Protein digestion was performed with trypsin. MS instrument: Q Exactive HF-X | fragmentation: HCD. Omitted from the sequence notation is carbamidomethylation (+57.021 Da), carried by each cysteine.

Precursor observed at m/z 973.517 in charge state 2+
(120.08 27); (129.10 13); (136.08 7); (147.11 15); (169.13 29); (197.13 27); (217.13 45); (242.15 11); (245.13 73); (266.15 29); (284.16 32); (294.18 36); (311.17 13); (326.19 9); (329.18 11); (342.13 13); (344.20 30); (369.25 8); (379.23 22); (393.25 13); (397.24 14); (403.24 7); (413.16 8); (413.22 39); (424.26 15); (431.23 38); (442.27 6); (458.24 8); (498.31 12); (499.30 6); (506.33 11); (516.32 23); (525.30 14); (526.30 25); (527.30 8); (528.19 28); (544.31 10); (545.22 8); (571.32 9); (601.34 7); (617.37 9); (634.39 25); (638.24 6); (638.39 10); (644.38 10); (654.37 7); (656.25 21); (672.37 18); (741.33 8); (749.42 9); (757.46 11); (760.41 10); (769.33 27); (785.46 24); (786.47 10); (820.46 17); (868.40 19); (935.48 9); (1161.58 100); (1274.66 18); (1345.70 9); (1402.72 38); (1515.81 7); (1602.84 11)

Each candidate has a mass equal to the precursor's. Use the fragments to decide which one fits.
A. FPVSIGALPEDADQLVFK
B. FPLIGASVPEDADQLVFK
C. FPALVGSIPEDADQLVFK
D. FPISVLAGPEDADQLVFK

Answer: A (FPVSIGALPEDADQLVFK). b and y ion matches: 21 for A, 11 for B, 13 for C and 13 for D.

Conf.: near certain, 99%
Fragment ions:
- 120.08: Imm-F
- 129.10: y1-H2O
- 147.11: y1
- 169.13: internal PV-CO
- 197.13: internal PV
- 217.13: a2
- 242.15: internal QL
- 245.13: b2
- 266.15: internal PVS-H2O
- 284.16: internal PVS
- 294.18: y2
- 326.19: b3-H2O
- 329.18: internal SIGA
- 342.13: internal PED
- 344.20: b3
- 393.25: y3
- 397.24: internal PVSI
- 403.24: a4
- 413.16: internal PEDA
- 413.22: b4-H2O
- 431.23: b4
- 506.33: y4
- 516.32: a5
- 525.30: internal PVSIGA
- 526.30: b5-H2O
- 528.19: internal PEDAD
- 544.31: b5
- 601.34: b6
- 617.37: y5-NH3
- 634.39: y5
- 644.38: a7
- 656.25: internal PEDADQ
- 672.37: b7
- 749.42: y6
- 757.46: a8
- 785.46: b8
- 820.46: y7
- 935.48: y8
- 1161.58: y10
- 1274.66: y11
- 1345.70: y12
- 1402.72: y13
- 1515.81: y14
- 1602.84: y15